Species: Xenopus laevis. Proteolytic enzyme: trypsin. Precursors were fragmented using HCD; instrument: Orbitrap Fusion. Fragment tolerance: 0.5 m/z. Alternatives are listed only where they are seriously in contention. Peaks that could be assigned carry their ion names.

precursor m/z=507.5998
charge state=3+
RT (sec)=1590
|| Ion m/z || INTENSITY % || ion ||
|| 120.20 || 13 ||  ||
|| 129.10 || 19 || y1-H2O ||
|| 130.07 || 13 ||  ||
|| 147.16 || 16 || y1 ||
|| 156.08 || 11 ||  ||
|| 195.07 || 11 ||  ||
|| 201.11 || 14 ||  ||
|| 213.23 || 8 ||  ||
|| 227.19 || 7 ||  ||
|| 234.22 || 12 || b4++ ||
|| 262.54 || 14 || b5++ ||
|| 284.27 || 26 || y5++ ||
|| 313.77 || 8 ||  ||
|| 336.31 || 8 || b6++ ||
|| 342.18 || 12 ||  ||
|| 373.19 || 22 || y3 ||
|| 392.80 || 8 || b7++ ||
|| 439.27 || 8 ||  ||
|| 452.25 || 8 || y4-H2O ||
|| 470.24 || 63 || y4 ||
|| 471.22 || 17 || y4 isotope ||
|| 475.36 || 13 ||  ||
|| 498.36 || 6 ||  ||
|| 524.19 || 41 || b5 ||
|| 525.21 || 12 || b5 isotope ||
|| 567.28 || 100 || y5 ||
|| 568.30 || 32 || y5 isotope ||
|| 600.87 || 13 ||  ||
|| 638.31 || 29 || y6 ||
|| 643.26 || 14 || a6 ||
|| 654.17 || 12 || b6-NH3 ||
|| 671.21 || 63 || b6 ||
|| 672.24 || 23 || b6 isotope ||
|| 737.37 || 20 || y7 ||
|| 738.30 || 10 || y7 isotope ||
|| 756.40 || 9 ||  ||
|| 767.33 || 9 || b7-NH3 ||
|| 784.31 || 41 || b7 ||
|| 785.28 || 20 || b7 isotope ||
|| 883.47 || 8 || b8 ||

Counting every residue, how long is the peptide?
It contains 14 residues.

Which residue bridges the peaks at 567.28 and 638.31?
Observed 71.03, residue mass 71.04, matched to alanine (A).

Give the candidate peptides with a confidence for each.
HSQNGFIVAPPPEK, 99%

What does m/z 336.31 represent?
You are looking at b6++ at m/z 336.31, which corresponds to the first 6 residues (HSQNGF), charge 2+.

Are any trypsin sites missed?
None were missed.